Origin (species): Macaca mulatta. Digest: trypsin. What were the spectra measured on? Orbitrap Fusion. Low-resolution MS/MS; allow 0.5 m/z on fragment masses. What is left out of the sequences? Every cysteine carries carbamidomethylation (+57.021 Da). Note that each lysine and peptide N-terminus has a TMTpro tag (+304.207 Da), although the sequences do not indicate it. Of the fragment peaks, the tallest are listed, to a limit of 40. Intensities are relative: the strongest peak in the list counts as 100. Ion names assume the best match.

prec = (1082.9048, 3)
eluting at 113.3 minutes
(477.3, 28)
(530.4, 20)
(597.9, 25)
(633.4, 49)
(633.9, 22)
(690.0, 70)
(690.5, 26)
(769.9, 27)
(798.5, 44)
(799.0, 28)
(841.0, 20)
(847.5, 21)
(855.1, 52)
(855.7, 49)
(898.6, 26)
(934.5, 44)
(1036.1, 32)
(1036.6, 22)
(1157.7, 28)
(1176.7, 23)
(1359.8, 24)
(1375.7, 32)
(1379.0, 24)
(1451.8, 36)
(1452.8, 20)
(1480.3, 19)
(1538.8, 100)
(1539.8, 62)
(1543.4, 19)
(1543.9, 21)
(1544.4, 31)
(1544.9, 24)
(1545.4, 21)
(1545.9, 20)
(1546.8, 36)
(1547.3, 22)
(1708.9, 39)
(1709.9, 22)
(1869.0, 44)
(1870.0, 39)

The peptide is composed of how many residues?
Residues: 23.

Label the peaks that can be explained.
y4 (530.4), y7 +SMV (847.5), y8 +S (934.5), y10 +EL (1176.7), y12 +CD (1451.8), y13 +S (1538.8), y13^2+ (769.9), y15 +GI (1708.9), y16 +C (1869.0), b3^2+ +TKD (477.3), b5^2+ +LQ (597.9), b6^2+ +A (633.4), b7 +I (1379.0), b7^2+ (690.0), b9^2+ +CG (798.5), b11^2+ +IS (898.6), b13^2+ +CD (1036.1), b21^2+ (1480.3), y15^2+ or b10^2+ (855.1), y12 iso1 (1452.8), y13 iso1 (1539.8), y15 iso1 (1709.9), y16 iso1 (1870.0)

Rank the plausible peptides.
TKDLQAICGISCDELSSMVLELR, confident, 99%

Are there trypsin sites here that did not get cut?
The chain stayed uncut after K2, which makes 1.

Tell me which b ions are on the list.
b3, b5, b6, b7, b9, b11, b13 and b21.